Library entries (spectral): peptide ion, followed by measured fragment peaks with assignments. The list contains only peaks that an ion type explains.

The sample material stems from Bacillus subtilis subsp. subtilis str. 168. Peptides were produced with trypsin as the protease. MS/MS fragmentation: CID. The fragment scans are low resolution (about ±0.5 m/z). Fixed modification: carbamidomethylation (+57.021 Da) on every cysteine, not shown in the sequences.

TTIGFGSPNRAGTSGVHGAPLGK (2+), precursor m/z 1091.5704
396.33 191 y4-H2O
414.24 618 y4
542.44 435 y6
543.46 122 y6+i
661.44 167 y7-H2O
679.47 240 y7
832.20 177 y18^2
835.67 189 y9
885.15 966 b19^2
905.60 226 y19^2 or y10-NH3
922.58 149 y10
933.91 508 y20^2 or b20^2
990.36 571 y21^2 or b21^2
1018.85 437 b22^2
1031.71 160 b10
1082.87 193 parent-H2O^2
1151.69 157 y13
1260.60 193 b13
1485.89 102 b16-H2O
1500.88 88 y16-H2O
1503.76 764 b16
1504.79 443 b16+i
1518.95 137 y16
1622.80 88 b17-H2O
1623.84 164 b17-NH3
1640.76 405 b17
1641.95 479 b17+i
1680.95 81 b18-NH3
1697.78 219 b18
1698.89 114 b18+i
1740.91 81 a19
1751.03 106 b19-H2O
1768.94 999 b19
1769.97 877 b19+i
Probability correct: 99%

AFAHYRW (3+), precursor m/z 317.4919
120.05 56 Imm-F
191.14 182 a2
219.14 79 b2
331.26 27 y4^2
366.78 999 y5^2
440.34 835 y6^2
524.31 29 y3
Probability correct: 99%

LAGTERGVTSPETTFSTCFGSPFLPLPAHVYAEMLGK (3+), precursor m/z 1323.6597
713.74 135 y13^2
784.44 86 b8
811.55 98 y7
885.59 141 b9
892.25 126 y16^2
910.51 71 y8
964.14 61 y18^2
972.61 189 b10
973.59 91 b10+i
1047.63 62 y9
1094.27 72 b21^2
1168.27 56 y21^2
1197.73 58 y11-H2O
1198.69 114 b12
1199.60 76 b12+i
1211.61 112 y22^2
1215.65 388 y11
1216.70 262 y11+i
1263.60 105 b24-H2O^2
1272.78 165 b24^2
1299.72 79 b13
1400.84 81 b14
1401.73 53 b14+i
1408.77 74 y13-NH3
1425.90 999 y13
1426.86 738 y13+i
1499.41 52 y27^2
1543.02 58 y28^2
1547.90 137 b15
1548.91 66 b15+i
1580.12 83 b30^2
1661.66 82 b31^2
1662.37 147 y31-H2O^2
1686.05 56 y15
1735.97 70 b17
1761.65 126 b33^2
1783.00 393 y16
1783.95 344 y16+i
1927.04 70 y18
Probability correct: 99%